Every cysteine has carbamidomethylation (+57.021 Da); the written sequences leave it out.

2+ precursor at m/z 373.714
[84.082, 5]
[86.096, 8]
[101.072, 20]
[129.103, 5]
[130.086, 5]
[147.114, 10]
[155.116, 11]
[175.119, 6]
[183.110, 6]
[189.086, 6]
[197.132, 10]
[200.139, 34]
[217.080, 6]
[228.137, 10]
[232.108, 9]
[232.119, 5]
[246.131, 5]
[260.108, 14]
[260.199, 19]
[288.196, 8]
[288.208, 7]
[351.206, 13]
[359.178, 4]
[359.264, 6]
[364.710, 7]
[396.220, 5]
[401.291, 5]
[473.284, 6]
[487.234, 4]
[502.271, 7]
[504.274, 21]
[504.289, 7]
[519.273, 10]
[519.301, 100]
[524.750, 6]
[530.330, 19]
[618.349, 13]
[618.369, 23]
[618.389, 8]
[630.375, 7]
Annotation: [(147.114, "y1 +K"), (260.199, "y2 +L"), (519.301, "y4 +MQ"), (228.137, "b3 +GLG"), (359.178, "b4 +M"), (487.234, "b5 +Q"), (129.103, "y1-H2O"), (130.086, "y1-NH3"), (502.271, "y4-NH3"), (200.139, "a3"), (364.710, "p-H2O(2+)"), (260.108, "int. MQ"), (84.082, "imm(K-NH3)"), (86.096, "imm(L/I)"), (101.072, "imm(Q)")]
Candidates:
1. GLGMQLK: very likely, 85%
Modified residues: none
Chemical formula: C32H59N9O9S
Share of listed intensity explained: 53%
Bonds covered: 4 of 6
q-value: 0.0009
Source protein: Cell death regulator Aven (AVEN, Q9NQS1)
Residues: 224-230
Species: Homo sapiens
Measured neutral mass: 745.413 Da
Order not shown by the fragments: G1-G3

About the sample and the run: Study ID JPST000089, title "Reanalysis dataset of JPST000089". The sample was prepared from Homo sapiens. Sample conditions: strain: TIG-120; material: dermal fibroblast cells. Digestion was done with trypsin. Instrument for these spectra: TripleTOF 5600.